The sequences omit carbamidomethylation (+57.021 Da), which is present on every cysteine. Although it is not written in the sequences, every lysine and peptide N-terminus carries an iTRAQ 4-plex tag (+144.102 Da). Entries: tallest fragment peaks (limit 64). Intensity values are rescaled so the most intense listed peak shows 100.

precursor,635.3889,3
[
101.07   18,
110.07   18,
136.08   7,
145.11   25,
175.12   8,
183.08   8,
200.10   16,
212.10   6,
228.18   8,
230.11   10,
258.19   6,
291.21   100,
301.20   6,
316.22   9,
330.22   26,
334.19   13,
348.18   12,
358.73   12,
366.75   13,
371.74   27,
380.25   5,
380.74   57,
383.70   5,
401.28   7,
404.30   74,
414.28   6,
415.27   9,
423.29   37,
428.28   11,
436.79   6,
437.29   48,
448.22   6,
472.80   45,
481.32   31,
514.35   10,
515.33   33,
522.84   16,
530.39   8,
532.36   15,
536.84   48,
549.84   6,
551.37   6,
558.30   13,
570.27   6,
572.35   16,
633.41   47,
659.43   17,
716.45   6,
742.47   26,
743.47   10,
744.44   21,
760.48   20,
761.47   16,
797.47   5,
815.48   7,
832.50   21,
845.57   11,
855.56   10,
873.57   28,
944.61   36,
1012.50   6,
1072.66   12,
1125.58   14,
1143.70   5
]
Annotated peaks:
m/z 291.21: y1
m/z 404.30: y2
m/z 532.36: y3
m/z 633.41: y4
m/z 761.47: y5
m/z 832.50: y6
m/z 258.19: b1
m/z 530.39: b2
m/z 659.43: b3
m/z 330.22: b3^2
m/z 760.48: b4
m/z 380.74: b4^2
m/z 873.57: b5
m/z 437.29: b5^2
m/z 944.61: b6
m/z 472.80: b6^2
m/z 1072.66: b7
m/z 536.84: b7^2
m/z 1143.70: b8
m/z 572.35: b8^2
m/z 514.35: y3-H2O
m/z 515.33: y3-NH3
m/z 744.44: y5-NH3
m/z 815.48: y6-NH3
m/z 742.47: b4-H2O
m/z 371.74: b4-H2O^2
m/z 855.56: b5-H2O
m/z 428.28: b5-H2O^2
m/z 845.57: a5
m/z 200.10: int(AQ)
m/z 212.10: int(QT-H2O)
m/z 230.11: int(QT)
m/z 101.07: imm. Q
m/z 145.11: whole tag
Peptide candidates:
#1 LKETLAQAQTQLK | 0.99
Modifications: only the fixed ones | Molecular formula: C76[13C]9H150N21[15N]3O24 | Calculated mass: 1903.1468 Da | Backbone bonds with an ion: 12 of 12 | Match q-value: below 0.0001 | Species: Mus musculus | Order taken from the database: none

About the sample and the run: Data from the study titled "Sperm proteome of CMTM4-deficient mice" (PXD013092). The biological source of the sample is Mus musculus. Sample details: material: sperm; itraq mix: Cmtm4 knockout and wild type. Digestion of the proteins employed trypsin. The measurements were made on Q Exactive.